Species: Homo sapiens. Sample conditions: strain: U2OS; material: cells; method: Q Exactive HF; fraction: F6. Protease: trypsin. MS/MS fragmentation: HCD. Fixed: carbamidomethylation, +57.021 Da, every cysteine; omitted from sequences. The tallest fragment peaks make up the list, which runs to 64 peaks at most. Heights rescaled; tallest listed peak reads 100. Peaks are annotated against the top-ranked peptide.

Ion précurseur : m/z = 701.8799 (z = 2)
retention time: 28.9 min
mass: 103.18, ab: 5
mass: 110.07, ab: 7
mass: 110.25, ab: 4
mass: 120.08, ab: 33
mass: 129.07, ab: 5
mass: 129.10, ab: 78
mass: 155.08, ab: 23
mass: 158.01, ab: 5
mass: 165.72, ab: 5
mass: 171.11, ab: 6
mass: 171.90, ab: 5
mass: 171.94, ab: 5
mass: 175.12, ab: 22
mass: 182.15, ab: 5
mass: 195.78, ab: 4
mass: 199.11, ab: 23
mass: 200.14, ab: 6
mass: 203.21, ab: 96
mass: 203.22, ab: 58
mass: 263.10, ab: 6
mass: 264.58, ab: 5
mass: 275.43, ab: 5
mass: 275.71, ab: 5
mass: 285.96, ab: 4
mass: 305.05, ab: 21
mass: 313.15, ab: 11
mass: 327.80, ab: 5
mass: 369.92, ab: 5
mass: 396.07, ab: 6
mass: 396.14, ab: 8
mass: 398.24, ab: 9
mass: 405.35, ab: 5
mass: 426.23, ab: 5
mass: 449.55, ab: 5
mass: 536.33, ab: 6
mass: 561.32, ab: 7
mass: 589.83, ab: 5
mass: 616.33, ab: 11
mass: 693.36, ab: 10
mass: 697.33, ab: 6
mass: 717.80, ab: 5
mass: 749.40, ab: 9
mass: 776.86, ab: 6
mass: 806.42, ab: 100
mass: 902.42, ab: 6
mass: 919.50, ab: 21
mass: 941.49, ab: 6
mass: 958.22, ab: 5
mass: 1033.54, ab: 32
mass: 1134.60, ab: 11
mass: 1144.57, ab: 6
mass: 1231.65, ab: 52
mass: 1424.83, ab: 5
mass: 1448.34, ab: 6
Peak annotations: y1 175.12 | internal PTN 313.15 | internal PTNL 426.23 | y4 561.32 | y11(2+) 616.33 | prec-NH3(2+) 693.36 | y6 749.40 | y7 806.42 | y8 919.50 | y9 1033.54 | y10 1134.60 | y11 1231.65
Hits:
  [Carbamyl]-KPTNLGTSCLLR: 99%
Chemical formula: C58H103N19O19S
Theoretical neutral mass: 1401.7398 Da
Mass error: +3.9 ppm
Cleavages seen: 8 of 11
Protein match: Zinc finger BED domain-containing protein 4 (ZBED4, O75132)
Location: 591-602
Species: Homo sapiens
Neutral mass: 1401.745 Da
Order not fixed by the main ion series: T7-S8, C9-L11